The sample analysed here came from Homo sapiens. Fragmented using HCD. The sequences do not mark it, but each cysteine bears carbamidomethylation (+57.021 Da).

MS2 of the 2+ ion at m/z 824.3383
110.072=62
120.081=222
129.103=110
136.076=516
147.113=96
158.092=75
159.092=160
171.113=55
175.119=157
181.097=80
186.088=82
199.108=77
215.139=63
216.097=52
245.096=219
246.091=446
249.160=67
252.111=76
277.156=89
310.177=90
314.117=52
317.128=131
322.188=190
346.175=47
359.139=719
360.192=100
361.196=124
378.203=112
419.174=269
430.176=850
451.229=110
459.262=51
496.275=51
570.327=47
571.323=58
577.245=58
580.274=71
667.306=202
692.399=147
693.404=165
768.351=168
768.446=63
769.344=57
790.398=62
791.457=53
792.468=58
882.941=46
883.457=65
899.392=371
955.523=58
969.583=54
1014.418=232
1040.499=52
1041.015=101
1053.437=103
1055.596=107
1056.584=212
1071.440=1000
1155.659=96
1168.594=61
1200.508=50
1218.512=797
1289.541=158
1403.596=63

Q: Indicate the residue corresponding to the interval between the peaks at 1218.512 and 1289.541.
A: The gap comes to 71.029. The residue that fits is alanine (A), residue mass 71.037.

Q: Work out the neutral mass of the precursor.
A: Mass (neutral) 1646.662 Da, computed as (m/z − 1.00728) × 2.

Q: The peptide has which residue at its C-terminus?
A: The residue is arginine (R).

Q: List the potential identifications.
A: [Acetyl]-AMNAFGDMTSEEFR
How sure: confident

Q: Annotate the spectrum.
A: 175.119 = y1, 322.188 = y2, 451.229 = y3, 580.274 = y4, 667.306 = y5, 768.351 = y6, 899.392 = y7, 1014.418 = y8, 1071.440 = y9, 1218.512 = y10, 1289.541 = y11, 1403.596 = y12, 245.096 = b2, 359.139 = b3, 430.176 = b4, 577.245 = b5, 158.092 = y1-NH3, 1053.437 = y9-H2O, 1200.508 = y10-H2O, 186.088 = int NA, 246.091 = int MN, 317.128 = int MNA, 120.081 = immonium F

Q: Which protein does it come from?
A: Procathepsin L (CTSL, P07711), residues 76 to 89.